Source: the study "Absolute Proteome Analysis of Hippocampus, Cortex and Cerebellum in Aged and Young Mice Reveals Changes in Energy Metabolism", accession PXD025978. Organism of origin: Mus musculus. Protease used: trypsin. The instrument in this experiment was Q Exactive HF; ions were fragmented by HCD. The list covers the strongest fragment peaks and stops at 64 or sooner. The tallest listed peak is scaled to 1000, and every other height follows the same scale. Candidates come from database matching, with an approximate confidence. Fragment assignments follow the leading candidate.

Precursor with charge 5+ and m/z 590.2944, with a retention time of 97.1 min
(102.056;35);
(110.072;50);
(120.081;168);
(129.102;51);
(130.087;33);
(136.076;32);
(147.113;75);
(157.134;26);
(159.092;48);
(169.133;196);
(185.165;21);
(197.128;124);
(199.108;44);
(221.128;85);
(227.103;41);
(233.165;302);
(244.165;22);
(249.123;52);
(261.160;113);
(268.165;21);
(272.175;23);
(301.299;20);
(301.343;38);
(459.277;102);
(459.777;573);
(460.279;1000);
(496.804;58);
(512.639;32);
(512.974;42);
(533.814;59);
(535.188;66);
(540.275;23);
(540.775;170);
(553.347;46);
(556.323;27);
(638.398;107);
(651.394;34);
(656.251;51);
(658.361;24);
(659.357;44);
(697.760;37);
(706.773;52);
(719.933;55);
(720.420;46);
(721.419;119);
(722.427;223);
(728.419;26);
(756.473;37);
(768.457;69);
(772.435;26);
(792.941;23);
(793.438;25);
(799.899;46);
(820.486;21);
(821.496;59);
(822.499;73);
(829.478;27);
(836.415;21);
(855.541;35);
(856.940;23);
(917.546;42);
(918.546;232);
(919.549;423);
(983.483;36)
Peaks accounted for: 147.113 y(1) +K; 244.165 y(2) +P; 756.473 y(7); 855.541 y(8) +V; 496.804 y(9)++ +H; 553.347 y(10)++ +L; 638.398 y(12)++ +GL; 719.933 y(13)++ +Y; 768.457 y(14)++ +P; 512.639 y(14)+++; 227.103 b(2) +PE; 535.188 b(9)++; 656.251 b(11)++ +IE; 706.773 b(12)++ +T; 129.102 y(1)-H2O; 130.087 y(1)-NH3; 199.108 a(2); 102.056 imm. E; 110.072 imm. H; 136.076 imm. Y; 159.092 imm. W; 512.974 y(14)+++ isotope
Best match: PECWDGEHDIETPYGLLHVVIRGSPK, strong, 90%
PTMs: none
Molecular formula: C132H199N35O40S
Calculated monoisotopic mass: 2946.4334 Da
Mass error: +0.7 ppm
Matched intensity: 18%
Bond coverage: 12 of 25
From protein: Protein NDRG4 (Ndrg4, Q8BTG7)
Protein's organism: Mus musculus
Stretches of unproven order: P1-E2, C3-D9, I10-E11, G15-L16, V20-S24